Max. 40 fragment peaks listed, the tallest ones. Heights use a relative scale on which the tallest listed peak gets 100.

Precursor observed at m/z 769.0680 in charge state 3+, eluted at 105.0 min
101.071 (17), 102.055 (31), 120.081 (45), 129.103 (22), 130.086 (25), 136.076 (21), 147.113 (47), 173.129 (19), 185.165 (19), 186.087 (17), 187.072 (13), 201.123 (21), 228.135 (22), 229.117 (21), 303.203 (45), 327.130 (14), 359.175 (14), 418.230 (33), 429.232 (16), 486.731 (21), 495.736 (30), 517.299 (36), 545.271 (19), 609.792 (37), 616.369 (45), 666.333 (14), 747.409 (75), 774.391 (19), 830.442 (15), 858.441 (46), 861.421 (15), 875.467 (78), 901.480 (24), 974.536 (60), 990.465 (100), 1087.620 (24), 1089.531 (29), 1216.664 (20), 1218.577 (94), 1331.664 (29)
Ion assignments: 147.11 y1 +K | 303.20 y3 +GV | 418.23 y4 +D | 517.30 y5 +V | 616.37 y6 +V | 747.41 y7 +M | 875.47 y8 +Q | 974.54 y9 +V | 1087.62 y10 +L | 1216.66 y11 +E | 186.09 b2 +NA | 774.39 b7 | 861.42 b8 +S | 990.47 b9 +E | 495.74 b9++ | 1089.53 b10 +V | 545.27 b10++ | 1218.58 b11 +E | 609.79 b11++ | 1331.66 b12 +L | 666.33 b12++ | 129.10 y1-H2O | 130.09 y1-NH3 | 858.44 y8-NH3 | 429.23 y8-H2O++ | 486.73 b9-H2O++ | 187.07 internal AD | 201.12 internal EV-CO | 228.14 internal VQ | 229.12 internal EV | 359.18 internal VQM | 101.07 imm(Q) | 102.06 imm(E) | 120.08 imm(F)
Matches:
  NADRLGFSEVELVQMVVDGVK: 99%
Error: +1.6 ppm; Explained intensity: 91%; Backbone bonds with an ion: 14 of 20; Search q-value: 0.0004; Taxon: Mus musculus; Observed mass: 2304.182 Da; Termini: one end was not made by the enzyme; Residues the ladder does not order: N1-A2, D3-F7, G19-V20

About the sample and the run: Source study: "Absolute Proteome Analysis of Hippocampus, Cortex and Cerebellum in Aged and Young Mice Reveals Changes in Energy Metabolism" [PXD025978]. The biological material was derived from Mus musculus. For digestion, trypsin was used. Peptides were fragmented with HCD and the spectra were recorded on Q Exactive HF.